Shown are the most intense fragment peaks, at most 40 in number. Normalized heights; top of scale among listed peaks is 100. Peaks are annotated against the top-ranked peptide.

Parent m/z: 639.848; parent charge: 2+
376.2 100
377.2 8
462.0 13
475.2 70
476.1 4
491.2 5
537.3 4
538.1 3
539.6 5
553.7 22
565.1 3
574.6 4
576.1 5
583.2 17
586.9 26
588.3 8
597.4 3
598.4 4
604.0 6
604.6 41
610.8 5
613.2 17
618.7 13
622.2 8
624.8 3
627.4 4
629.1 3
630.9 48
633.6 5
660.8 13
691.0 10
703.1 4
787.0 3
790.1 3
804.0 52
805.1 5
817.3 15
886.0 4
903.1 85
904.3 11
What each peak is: 376.2 y(1), 475.2 y(2), 588.3 y(3), 817.3 y(5), 539.6 y(7)^2, 583.2 y(8)^2, 462.0 b(4), 576.1 b(5), 691.0 b(6), 804.0 b(7), 903.1 b(8), 630.9 prec-H2O^2, 377.2 y(1) isotope, 476.1 y(2) isotope, 805.1 b(7) isotope, 904.3 b(8) isotope
Potential peptides: {"(ac)-ASNFNDIVK(tmt)": "confident, 99%"}
Modified residues: acetylation on the N-terminus and a TMT 6/10/11-plex tag on K9 | Chemical formula: C54[13C]4H92N13[15N]O18 | Theoretical neutral mass: 1277.6819 Da | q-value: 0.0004

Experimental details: In terms of species, the sample is from Mus musculus. Cleavage enzyme: trypsin. MS2 fragmentation method: CID. Fragments were measured at unit resolution, so match them within 0.5 m/z.